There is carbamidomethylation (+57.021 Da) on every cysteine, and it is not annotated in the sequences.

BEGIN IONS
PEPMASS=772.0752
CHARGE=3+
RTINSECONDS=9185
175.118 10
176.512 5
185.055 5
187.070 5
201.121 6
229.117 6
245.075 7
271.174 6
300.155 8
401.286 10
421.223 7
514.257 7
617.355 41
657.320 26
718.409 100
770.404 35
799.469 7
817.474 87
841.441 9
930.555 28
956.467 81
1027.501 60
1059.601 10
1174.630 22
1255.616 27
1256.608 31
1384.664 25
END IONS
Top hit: RLEEELADALDELVTSEILR
How sure: 0.99
Elemental formula: C99H168N26O37; Calculated mass: 2313.2064 Da; Error: -1.1 ppm; Intensity explained: 94%; Backbone bonds with an ion: 13 of 19; Protein match: GPAT1_2 (MEDL_51170, A0A8S3TXP2); Species: Mytilus edulis; Neutral mass: 2313.204 Da; Residues the ladder does not order: R1-E5, S16-E17
Fragment annotation: y(1) (175.118); internal AD (187.070); internal VT (201.121); internal LD (229.117); internal DE (245.075); y(2)-NH3 (271.174); internal LAD (300.155); y(3) (401.286); b(7) 2+ (421.223); b(9) 2+ (514.257); y(5) (617.355); b(5) (657.320); y(6) (718.409); b(6) (770.404); y(7)-H2O (799.469); y(7) (817.474); b(7) (841.441); y(8) (930.555); b(8) (956.467); b(9) (1027.501); y(9) (1059.601); y(10) (1174.630); b(11) (1255.616); b(12) (1384.664)

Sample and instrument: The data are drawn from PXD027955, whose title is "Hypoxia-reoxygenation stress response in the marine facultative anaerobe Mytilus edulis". The sample material stems from Mytilus edulis. The sample: material: digestive gland mitochondria; extract: phosphoprotein enrichment; treatment: hypoxia-reoxygenation (10 min anoxia, 15 min reoxygenation). Cleaved with trypsin. Instrument of acquisition: Q Exactive.